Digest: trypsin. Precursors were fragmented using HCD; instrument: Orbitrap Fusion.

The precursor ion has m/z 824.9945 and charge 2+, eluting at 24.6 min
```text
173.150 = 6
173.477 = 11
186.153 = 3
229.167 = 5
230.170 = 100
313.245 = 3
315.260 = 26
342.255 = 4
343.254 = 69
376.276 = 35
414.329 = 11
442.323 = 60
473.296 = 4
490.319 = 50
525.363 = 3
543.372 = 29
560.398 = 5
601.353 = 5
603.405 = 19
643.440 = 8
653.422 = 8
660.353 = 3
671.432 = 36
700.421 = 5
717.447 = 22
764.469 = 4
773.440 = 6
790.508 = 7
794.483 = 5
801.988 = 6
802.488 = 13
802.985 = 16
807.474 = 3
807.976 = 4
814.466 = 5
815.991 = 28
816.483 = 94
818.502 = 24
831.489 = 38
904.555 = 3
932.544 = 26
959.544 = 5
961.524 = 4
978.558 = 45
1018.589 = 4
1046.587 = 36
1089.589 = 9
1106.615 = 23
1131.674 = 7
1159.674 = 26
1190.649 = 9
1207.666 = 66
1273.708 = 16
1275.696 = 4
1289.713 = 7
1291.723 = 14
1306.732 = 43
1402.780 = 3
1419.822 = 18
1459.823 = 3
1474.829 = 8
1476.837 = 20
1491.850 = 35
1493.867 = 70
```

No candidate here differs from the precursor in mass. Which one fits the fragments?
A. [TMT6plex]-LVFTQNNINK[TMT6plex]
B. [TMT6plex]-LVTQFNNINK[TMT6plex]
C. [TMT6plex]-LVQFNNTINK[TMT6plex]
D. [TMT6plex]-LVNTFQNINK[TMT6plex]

Choice B, [TMT6plex]-LVTQFNNINK[TMT6plex].

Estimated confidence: 99%
Annotated peaks: 230.170 whole tag; 315.260 a1; 343.254 b1; 376.276 y1; 414.329 a2; 442.323 b2; 473.296 y2-17; 490.319 y2; 525.363 b3-18; 543.372 b3; 603.405 y3; 653.422 b4-18; 671.432 b4; 700.421 y4-17; 717.447 y4; 790.508 a5; 814.466 y5-17; 815.991 parent-18^2; 816.483 parent-17^2; 818.502 b5; 831.489 y5; 932.544 b6; 961.524 y6-17; 978.558 y6; 1018.589 a7; 1046.587 b7; 1089.589 y7-17; 1106.615 y7; 1131.674 a8; 1159.674 b8; 1190.649 y8-17; 1207.666 y8; 1273.708 b9; 1289.713 y9-17; 1306.732 y9